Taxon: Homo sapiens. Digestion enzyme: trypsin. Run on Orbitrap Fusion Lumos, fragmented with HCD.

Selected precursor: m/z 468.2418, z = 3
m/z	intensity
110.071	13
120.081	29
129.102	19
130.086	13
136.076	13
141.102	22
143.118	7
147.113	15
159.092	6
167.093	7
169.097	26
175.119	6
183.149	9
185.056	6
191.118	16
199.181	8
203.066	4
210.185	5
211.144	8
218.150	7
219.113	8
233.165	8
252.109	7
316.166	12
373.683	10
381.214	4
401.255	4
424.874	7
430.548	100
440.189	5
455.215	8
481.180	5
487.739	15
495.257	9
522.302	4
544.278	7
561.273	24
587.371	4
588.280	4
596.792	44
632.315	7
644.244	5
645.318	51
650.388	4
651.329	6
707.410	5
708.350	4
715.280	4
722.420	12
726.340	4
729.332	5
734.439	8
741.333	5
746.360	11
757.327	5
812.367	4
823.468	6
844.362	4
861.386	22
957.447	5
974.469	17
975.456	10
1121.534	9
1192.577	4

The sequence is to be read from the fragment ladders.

The precursor's neutral mass is 1401.704 Da, given m/z 468.2418 and charge 3+.

y series from the C-terminal end, starting value H2O + H+ (19.018):
y1 147.113: +128.095 = K
y2 218.150: +71.037 = A
y3 381.214: +163.064 = Y
y4 495.257: +114.043 = N
y5 632.315: +137.058 = H
y6 746.360: +114.045 = N
y7 861.386: +115.026 = D
y8 974.469: +113.083 = L/I
y9 1121.534: +147.065 = F
y10 1192.577: +71.043 = A
Spacing between the final y ion and MH+: 210.13 = a gap consistent with L/I + P

Combined: (210.13 Da)AFLDNHNYAK. These steps give only the mass of each gap. Any L could be I.

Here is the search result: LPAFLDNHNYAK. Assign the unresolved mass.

The gap of 210.13 is LP, calculated 210.137.
Calculated mass 1401.704 Da; observed 1401.704 Da.

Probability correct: 99%
Annotated peaks:
ion	m/z
y1	147.11
y2	218.15
y3	381.21
y4	495.26
y5	632.32
y6	746.36
y6^2+	373.68
y7	861.39
y8	974.47
y8^2+	487.74
y9	1121.53
y9^2+	561.27
y10	1192.58
y10^2+	596.79
y11^2+	645.32
y11^3+	430.55
b2	211.14
y1-H2O	129.10
y1-NH3	130.09
y6-NH3	729.33
y7-NH3	844.36
y8-NH3	957.45
y10-NH3^2+	588.28
a2	183.15
PA-CO internal	141.10
PA internal	169.10
AF-CO internal	191.12
AF internal	219.11
NH internal	252.11
PAF internal	316.17
DNHN internal	481.18
PAFLD internal	544.28
Imm-H	110.07
Imm-F	120.08
Imm-Y	136.08